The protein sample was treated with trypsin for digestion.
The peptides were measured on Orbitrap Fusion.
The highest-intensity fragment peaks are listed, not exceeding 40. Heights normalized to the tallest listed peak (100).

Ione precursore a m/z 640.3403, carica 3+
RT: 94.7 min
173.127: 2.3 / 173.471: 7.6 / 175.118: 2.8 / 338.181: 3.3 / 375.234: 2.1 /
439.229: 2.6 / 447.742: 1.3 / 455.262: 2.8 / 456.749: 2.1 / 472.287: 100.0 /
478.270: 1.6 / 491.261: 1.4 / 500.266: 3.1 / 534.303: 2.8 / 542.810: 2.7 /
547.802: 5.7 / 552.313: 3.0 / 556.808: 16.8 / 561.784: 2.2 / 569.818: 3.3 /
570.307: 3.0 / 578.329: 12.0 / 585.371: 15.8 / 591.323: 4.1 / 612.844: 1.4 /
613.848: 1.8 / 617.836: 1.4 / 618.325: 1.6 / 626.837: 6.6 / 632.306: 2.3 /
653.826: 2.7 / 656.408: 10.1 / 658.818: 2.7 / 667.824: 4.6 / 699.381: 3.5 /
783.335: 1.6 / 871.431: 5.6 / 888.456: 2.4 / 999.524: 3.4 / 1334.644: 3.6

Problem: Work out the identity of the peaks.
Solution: 173.127 is a(2) | 175.118 is y(1) | 338.181 is b(3) | 375.234 is y(3) | 439.229 is b(4) | 455.262 is y(4)-NH3 | 472.287 is y(4) | 491.261 is b(9)-H2O++ | 500.266 is b(9)++ | 534.303 is b(5)-H2O | 547.802 is b(10)-H2O++ | 552.313 is b(5) | 556.808 is b(10)++ | 585.371 is y(5) | 632.306 is b(11)++ | 656.408 is y(6) | 658.818 is b(12)-H2O++ | 667.824 is b(12)++ | 699.381 is b(6) | 871.431 is b(8) | 999.524 is b(9) | 1334.644 is b(12)

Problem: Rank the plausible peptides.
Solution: SIHTLFGDKLC(+47.98)AIPSLR
Confidence: 90%

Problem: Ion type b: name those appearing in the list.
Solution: b3, b4, b5, b6, b8, b9, b10, b11 and b12.

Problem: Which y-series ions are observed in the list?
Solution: y1, y3, y4, y5 and y6.

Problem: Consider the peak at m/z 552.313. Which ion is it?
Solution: m/z 552.313 corresponds to b(5), i.e. the first 5 residues (SIHTL), charge 1+.

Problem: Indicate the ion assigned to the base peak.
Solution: mz=472.287; ion=y(4); description=the last 4 residues (PSLR), charge 1+